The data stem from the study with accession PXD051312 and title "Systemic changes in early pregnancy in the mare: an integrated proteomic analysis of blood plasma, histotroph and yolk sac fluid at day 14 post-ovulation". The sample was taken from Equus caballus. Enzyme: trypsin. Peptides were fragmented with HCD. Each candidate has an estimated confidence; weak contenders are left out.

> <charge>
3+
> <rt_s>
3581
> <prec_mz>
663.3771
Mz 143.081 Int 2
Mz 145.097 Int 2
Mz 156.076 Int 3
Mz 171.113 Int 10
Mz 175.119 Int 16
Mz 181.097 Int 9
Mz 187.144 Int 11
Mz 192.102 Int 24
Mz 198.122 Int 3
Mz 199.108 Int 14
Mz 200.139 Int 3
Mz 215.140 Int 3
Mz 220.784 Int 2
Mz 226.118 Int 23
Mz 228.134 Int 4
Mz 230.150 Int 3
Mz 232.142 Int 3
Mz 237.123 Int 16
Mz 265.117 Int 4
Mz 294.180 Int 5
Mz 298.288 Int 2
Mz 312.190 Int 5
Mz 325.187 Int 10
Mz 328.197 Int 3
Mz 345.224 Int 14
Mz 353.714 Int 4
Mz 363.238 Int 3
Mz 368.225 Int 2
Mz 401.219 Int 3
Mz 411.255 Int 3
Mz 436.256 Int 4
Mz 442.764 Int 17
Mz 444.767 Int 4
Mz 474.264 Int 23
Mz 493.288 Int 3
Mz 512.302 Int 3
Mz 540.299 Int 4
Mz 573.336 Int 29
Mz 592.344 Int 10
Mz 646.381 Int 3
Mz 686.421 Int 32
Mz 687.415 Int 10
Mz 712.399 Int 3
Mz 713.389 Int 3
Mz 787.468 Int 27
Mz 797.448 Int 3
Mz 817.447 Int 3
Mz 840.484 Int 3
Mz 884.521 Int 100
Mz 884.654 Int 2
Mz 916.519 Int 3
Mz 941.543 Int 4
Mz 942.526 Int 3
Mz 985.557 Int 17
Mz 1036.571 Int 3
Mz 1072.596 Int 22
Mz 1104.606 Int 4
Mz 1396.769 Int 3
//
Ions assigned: y8 (884.52); y6 (686.42); y5 (573.34); y7 (787.47); internal-PQ (226.12); y4 (474.26); y10 (1072.60); y9 (985.56); y8(2+) (442.76); y1 (175.12); a2 (237.12); internal-TP (199.11); y3 (345.22); internal-TL-28 (187.14); internal-PQV (325.19); b5 (592.34); internal-IG (171.11); internal-TP-18 (181.10); internal-PTL-18 (294.18); internal-PTL (312.19); internal-QV (228.13); b10 (1104.61); internal-PTLVE (540.30); b2 (265.12); b7 (817.45); y2 (232.14); internal-TL (215.14); internal-TK (230.15); y9(2+) (493.29); y13 (1396.77); internal-KA (200.14); y3-17 (328.20); b8 (916.52); internal-PQ-28 (198.12)
Sequence: YTKKAPQVSTPTLVEIGR (secure, 99%)
Elemental formula: C89H150N24O27; Theoretical neutral mass: 1987.1102 Da; Error: -0.4 ppm; Matched intensity: 82%; Source protein: Albumin (ALB, P35747); Taxon: Equus caballus